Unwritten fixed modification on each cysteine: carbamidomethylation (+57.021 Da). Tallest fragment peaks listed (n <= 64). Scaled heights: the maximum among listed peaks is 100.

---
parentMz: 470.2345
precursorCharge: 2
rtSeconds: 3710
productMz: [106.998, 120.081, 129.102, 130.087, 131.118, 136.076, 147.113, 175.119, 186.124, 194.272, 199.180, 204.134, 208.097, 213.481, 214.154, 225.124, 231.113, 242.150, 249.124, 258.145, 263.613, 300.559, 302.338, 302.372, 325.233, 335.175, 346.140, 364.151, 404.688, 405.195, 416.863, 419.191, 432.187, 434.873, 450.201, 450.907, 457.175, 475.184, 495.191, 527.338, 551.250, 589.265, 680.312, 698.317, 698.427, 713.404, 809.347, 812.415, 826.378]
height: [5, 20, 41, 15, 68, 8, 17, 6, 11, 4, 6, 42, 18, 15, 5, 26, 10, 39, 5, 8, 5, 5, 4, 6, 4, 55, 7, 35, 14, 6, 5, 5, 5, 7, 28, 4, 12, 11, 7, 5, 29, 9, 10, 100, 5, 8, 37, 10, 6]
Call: LQFTDMGK - firm
Mods: none; Formula: C41H66N10O13S; Calculated mass: 938.4532 Da; Explained intensity: 69%; Bond coverage: 7 of 7; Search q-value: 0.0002; Protein: Mitochondrial import inner membrane translocase subunit TIM22 (TIM22, Q12328); Taxon: Saccharomyces cerevisiae
Peak labels: {"y6": 698.317, "y3": 335.175, "y2": 204.134, "y1-18": 129.102, "b2": 242.150, "y7-17": 809.347, "FTD internal": 364.151, "y5": 551.250, "y4": 450.201, "b2-17": 225.124, "imm. F": 120.081, "y1": 147.113, "y1-17": 130.087, "y7-18^2+": 404.688, "y2-18": 186.124, "FT-18 internal": 231.113, "y6-18": 680.312, "FTD-18 internal": 346.140, "FTDM internal": 495.191, "y7": 826.378, "a2": 214.154, "y4-18": 432.187, "FT internal": 249.124}

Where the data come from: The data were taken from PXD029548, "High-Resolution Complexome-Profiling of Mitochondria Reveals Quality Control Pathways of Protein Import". The sample analysed here came from Saccharomyces cerevisiae. The proteins underwent trypsin digestion. Spectra from Orbitrap Exploris 480.